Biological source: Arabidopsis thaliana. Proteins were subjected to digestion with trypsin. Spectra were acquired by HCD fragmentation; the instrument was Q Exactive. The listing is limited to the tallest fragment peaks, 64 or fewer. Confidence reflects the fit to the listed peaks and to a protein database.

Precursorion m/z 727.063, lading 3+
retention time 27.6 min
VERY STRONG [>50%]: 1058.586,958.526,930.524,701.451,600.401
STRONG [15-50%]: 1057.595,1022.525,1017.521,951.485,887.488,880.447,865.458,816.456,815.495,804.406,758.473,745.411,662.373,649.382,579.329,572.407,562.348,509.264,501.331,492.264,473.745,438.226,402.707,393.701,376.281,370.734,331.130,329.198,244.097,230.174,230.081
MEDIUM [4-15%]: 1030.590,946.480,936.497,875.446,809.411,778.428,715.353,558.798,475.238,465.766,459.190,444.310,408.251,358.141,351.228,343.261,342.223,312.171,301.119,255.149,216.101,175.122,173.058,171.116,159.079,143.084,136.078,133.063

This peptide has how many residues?
The peptide has 20 residues.

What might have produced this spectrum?
(+229.16)-LTGVTGGDQVAAAM(+15.99)GIYGPR, confident, 99%

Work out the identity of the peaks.
136.078 is Imm-Y, 143.084 is AA internal, 159.079 is TG internal, 171.116 is VA internal, 173.058 is GD internal, 175.122 is y1+, 216.101 is TGG internal, 230.081 is GGD internal, 230.174 is intact tag, 244.097 is DQ internal, 255.149 is y2-NH3+, 301.119 is GDQ internal, 312.171 is y3-NH3+, 329.198 is y3+, 331.130 is TGGD internal, 343.261 is b1+, 358.141 is GGDQ internal, 444.310 is b2+, 475.238 is y4-NH3+, 492.264 is y4+, 501.331 is b3+, 572.407 is a4+, 600.401 is b4+, 662.373 is y6+, 701.451 is b5+, 745.411 is y7-CH4SO+, 758.473 is b6+, 809.411 is y7+, 815.495 is b7+, 816.456 is y8-CH4SO+, 880.447 is y8+, 887.488 is y9-CH4SO+, 930.524 is b8+, 951.485 is y9+, 958.526 is y10-CH4SO+, 1022.525 is y10+, 1030.590 is a9+, 1057.595 is y11-CH4SO+, 1058.586 is b9+

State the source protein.
Sedoheptulose-1,7-bisphosphatase, chloroplastic (AXX17_At3g50430, A0A178VLD1), residues 203 to 222.

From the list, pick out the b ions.
b1, b2, b3, b4, b5, b6, b7, b8 and b9.